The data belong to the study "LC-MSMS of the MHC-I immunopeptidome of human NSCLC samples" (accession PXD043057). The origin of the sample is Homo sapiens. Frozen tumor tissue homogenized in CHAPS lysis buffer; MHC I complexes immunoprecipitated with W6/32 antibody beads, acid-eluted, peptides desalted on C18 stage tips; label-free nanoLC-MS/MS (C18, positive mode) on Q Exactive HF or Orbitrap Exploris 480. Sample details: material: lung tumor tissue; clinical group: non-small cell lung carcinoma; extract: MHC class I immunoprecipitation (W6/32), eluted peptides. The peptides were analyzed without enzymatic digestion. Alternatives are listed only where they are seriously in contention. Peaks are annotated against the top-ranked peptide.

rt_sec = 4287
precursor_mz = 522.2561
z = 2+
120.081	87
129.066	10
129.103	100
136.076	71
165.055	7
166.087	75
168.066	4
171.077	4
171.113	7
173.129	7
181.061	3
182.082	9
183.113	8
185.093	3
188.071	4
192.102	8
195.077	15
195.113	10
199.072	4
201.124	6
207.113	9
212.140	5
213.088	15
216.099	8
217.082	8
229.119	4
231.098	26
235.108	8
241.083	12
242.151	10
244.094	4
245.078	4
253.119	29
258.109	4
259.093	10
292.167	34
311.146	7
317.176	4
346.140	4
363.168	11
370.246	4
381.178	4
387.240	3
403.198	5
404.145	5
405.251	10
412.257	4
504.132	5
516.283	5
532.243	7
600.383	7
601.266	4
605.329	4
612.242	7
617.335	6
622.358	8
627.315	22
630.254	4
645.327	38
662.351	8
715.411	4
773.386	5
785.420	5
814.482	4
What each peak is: 166.087 [y1 +F], 253.119 [y2 +S], 381.178 [y3 +Q], 622.358 [y5 +KI], 785.420 [y6 +Y], 259.093 [b2 +EE], 235.108 [y2-H2O], 363.168 [y3-H2O], 605.329 [y5-NH3], 241.083 [b2-H2O], 404.145 [b3-H2O], 532.243 [b4-H2O], 645.327 [b5-H2O], 773.386 [b6-H2O], 231.098 [a2], 216.099 [int QS], 242.151 [int IQ], 292.167 [int YK], 370.246 [int KIQ], 405.251 [int YKI], 120.081 [imm. F], 136.076 [imm. Y]
Top hit: EEYKIQSF
Match confidence: 99%
Other candidates: -
Mass error: +0.5 ppm | Bond coverage: 5 of 7 | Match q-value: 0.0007 | Precursor neutral mass: 1042.498 Da